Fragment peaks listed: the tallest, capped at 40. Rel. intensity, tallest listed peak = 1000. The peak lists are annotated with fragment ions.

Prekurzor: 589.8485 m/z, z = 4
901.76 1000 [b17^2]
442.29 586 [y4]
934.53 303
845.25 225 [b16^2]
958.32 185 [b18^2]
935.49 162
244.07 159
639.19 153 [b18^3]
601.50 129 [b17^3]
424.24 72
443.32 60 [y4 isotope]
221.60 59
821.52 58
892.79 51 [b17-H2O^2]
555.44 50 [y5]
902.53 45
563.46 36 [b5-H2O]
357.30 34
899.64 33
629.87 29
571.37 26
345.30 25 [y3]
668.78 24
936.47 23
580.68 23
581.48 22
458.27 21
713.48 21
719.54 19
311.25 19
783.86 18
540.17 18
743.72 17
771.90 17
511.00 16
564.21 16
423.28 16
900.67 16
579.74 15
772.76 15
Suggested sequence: KSVHEPLQTGIKAIDALIPIGR
Assignment confidence: high
Mods: none; Chemical formula: C106H182N30O30; Precursor error: +0.5 ppm; Cleavages seen: 4 of 21; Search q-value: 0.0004; Protein match: ATP synthase subunit alpha (atpA, P37808); Residues whose order the peaks leave open: K1-A16, I20-R22

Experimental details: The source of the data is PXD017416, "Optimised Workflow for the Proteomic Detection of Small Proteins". Derived from Bacillus subtilis subsp. subtilis str. 168. Sample conditions: strain: 168 trp+; material: cells (intracellular proteins); extract: Arg-C digest; method: LTQ Orbitrap Elite, CID. Fragmentation was done with CID. The fragment scans are low resolution (about ±0.5 m/z).